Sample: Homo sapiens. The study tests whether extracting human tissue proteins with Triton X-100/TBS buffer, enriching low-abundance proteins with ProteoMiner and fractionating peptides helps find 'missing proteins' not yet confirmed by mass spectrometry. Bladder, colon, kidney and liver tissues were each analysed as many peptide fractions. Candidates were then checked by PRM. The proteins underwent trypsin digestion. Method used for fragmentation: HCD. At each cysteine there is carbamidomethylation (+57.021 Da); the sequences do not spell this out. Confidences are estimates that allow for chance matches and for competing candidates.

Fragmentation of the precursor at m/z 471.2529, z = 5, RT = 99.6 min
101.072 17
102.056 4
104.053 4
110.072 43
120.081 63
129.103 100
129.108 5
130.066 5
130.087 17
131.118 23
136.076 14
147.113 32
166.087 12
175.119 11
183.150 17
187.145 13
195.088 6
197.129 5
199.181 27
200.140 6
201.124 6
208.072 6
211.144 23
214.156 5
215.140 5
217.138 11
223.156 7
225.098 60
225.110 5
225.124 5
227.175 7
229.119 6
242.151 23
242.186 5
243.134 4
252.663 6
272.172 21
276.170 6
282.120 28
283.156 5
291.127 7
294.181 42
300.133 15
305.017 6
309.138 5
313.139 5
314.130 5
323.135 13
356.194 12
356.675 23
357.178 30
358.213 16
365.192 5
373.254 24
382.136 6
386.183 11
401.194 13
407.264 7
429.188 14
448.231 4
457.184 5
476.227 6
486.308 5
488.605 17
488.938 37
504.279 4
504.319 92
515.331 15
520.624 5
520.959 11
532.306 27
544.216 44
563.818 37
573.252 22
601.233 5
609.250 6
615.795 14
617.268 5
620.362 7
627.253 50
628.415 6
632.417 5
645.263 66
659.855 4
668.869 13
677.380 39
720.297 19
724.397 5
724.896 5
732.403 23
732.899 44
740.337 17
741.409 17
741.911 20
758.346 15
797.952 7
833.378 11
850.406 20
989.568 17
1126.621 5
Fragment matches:
mz,ion
147.113,y1 +K
294.181,y2 +F
407.264,y3 +L
504.319,y4 +P
252.663,y4 2+
632.417,y5 +K
373.254,y6 2+ +L
989.568,y8 +ED
1126.621,y9 +H
563.818,y9 2+
620.362,y10 2+ +L
677.380,y11 2+ +N
741.409,y12 2+ +Q
797.952,y13 2+ +L
532.306,y13 3+
225.098,b2 +SH
282.120,b3 +G
429.188,b4 +F
544.216,b5 +D
645.263,b6 +T
323.135,b6 2+
758.346,b7 +L
129.103,y1-H2O
130.087,y1-NH3
276.170,y2-H2O
486.308,y4-H2O
668.869,y11-NH3 2+
732.403,y12-H2O 2+
732.899,y12-NH3 2+
627.253,b6-H2O
314.130,b6-H2O 2+
740.337,b7-H2O
401.194,a4
617.268,a6
183.150,int. PL-CO
187.145,int. TL-CO
195.088,int. HG
197.129,int. TL-H2O
199.181,int. LL-CO
201.124,int. DL-CO
211.144,int. PL
214.156,int. LQ-CO
215.140,int. TL
227.175,int. LL
229.119,int. DL
242.151,int. LQ
242.186,int. LK
356.194,int. LQN
358.213,int. PLF
365.192,int. NLH
382.136,int. HED
457.184,int. HGFD
101.072,Imm-Q
102.056,Imm-E
110.072,Imm-H
120.081,Imm-F
741.911,y12 2+ iso1
Proposed peptides:
#1 SHGFDTLLQNLHEDLKPLFK (0.99)
Monoisotopic mass: 2351.2274 Da | Precursor error: +0.3 ppm | From protein: Tumor necrosis factor alpha-induced protein 2 (TNFAIP2, Q03169) | Organism: Homo sapiens | Order not shown by the fragments: S1-H2, E13-D14